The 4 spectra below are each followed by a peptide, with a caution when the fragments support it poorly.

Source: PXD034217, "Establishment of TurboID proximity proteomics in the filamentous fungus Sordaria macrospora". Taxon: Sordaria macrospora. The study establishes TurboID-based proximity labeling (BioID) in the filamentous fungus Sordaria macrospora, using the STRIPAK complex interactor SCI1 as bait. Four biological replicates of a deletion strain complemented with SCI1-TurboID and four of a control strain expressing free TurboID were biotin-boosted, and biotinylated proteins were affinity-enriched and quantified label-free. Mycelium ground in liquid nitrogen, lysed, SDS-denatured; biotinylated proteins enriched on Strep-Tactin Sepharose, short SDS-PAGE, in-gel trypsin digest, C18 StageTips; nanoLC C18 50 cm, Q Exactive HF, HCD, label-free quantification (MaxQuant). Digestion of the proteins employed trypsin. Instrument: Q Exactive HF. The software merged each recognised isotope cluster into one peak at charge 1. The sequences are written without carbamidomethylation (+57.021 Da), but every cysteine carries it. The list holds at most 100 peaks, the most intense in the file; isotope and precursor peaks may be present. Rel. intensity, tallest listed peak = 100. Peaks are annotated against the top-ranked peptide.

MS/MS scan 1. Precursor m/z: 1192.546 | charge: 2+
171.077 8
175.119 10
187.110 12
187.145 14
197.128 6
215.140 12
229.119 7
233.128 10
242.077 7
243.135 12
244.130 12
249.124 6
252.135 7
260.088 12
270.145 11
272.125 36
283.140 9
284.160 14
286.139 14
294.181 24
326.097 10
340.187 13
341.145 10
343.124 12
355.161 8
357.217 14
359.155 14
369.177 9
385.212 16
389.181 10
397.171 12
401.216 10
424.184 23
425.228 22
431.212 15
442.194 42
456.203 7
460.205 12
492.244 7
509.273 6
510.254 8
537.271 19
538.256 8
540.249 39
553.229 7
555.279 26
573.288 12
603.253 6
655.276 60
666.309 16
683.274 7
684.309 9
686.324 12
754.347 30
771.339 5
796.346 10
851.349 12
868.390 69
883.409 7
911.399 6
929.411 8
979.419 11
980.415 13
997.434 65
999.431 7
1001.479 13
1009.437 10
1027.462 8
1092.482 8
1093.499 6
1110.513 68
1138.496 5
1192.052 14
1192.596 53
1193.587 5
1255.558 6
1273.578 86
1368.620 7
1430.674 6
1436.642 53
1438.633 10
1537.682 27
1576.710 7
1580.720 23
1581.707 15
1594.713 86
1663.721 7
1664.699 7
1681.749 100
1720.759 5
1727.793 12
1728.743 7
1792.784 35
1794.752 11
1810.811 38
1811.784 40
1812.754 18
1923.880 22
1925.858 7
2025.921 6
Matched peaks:
1681.749,y14
1273.578,b12
1594.713,y13
868.390,y7
997.434,y8
655.276,y5
1436.642,y11
442.194,b5-H2O
540.249,y4
1810.811,y15
272.125,b3
1792.784,y15-H2O
754.347,y6
1537.682,y12
555.279,b6-H2O
294.181,y2
425.228,y3
1923.880,y16
431.212,internal STIE
187.145,internal TI-CO
359.155,b4
980.415,y8-NH3
460.205,b5
573.288,b6
243.135,internal IE
244.130,a3
187.110,internal VS
215.140,internal TI
979.419,y8-H2O
341.145,b4-H2O
1092.482,b11-H2O
929.411,b10-H2O
1664.699,y14-NH3
1368.620,b13-H2O
1663.721,y14-H2O
1576.710,y13-H2O
1255.558,b12-H2O
197.128,internal TI-H2O
Putative IDs:
#1 GDVSTIESGTYYLENVDDMFK picked at isotope +1 (secure)

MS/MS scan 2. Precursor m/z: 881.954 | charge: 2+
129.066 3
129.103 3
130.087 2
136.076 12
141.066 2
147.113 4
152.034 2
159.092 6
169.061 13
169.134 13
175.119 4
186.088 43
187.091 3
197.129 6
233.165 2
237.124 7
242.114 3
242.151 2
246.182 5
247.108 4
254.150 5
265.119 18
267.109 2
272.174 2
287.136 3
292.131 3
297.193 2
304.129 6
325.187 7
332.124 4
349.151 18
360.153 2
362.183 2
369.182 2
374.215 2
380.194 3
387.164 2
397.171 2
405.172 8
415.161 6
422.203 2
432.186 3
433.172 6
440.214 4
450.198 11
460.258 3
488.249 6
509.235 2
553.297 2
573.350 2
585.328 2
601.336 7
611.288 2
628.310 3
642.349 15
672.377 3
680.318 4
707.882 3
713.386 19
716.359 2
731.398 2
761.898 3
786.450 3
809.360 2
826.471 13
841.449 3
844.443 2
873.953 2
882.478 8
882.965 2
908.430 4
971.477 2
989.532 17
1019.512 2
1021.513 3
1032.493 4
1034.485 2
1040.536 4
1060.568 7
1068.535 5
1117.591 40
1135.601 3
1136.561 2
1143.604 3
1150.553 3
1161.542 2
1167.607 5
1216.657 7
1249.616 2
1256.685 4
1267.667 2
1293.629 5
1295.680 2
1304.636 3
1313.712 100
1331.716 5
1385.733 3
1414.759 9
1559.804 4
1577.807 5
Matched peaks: -
Putative IDs: unassigned

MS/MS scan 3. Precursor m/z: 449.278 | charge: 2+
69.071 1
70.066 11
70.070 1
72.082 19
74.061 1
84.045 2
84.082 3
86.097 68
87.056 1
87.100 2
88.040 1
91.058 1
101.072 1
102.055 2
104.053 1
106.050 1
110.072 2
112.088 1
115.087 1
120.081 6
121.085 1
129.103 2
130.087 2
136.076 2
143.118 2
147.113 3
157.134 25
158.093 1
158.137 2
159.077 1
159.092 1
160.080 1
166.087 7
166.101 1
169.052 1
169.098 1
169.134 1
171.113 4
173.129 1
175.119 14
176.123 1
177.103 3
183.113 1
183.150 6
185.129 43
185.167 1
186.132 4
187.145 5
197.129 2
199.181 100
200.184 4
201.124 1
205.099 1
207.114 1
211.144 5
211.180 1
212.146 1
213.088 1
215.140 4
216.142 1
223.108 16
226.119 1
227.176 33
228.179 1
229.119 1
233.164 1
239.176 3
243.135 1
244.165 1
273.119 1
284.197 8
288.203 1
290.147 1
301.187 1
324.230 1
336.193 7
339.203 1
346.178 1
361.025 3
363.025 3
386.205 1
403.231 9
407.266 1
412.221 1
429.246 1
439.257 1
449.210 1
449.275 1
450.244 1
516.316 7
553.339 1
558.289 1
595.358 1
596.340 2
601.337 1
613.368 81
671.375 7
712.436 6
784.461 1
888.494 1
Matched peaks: -
Putative IDs: no peptide assigned

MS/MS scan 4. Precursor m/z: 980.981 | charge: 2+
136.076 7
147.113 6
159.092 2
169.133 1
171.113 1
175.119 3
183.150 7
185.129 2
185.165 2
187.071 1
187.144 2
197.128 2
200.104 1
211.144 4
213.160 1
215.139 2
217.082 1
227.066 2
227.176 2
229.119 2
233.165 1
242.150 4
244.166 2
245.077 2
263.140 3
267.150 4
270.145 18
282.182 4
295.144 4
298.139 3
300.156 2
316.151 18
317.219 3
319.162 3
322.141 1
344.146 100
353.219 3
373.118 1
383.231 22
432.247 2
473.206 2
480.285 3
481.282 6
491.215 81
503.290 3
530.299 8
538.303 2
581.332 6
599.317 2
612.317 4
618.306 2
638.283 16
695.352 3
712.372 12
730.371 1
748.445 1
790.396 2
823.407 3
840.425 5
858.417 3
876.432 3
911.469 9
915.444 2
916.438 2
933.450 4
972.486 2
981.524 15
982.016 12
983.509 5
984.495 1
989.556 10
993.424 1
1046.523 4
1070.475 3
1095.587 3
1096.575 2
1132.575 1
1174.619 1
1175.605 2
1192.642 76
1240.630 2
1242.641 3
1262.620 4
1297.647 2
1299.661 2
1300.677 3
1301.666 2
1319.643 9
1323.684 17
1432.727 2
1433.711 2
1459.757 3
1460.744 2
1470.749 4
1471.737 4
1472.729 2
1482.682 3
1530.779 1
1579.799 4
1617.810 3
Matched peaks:
344.146,b3
491.215,b4
1192.642,y11
316.151,a3
1323.684,y12
638.283,b5
712.372,y6
911.469,y8
136.076,Y immonium
183.150,internal PI-CO
581.332,y5
147.113,y1
840.425,y7
295.144,internal FF
1470.749,y13
211.144,internal PI
612.317,internal PIAAQM
282.182,internal PIA
267.150,internal FF-CO
480.285,y4
317.219,y3
1617.810,y14
353.219,internal PIAA
1095.587,y10
823.407,y7-NH3
245.077,b2
227.066,b2-H2O
185.129,internal IA
473.206,b4-H2O
1175.605,y11-NH3
200.104,internal AQ
322.141,internal TYG
171.113,internal GI
217.082,a2
Putative IDs:
#1 [Formyl]-TDVFFMPIAAQMTYGIK (probable)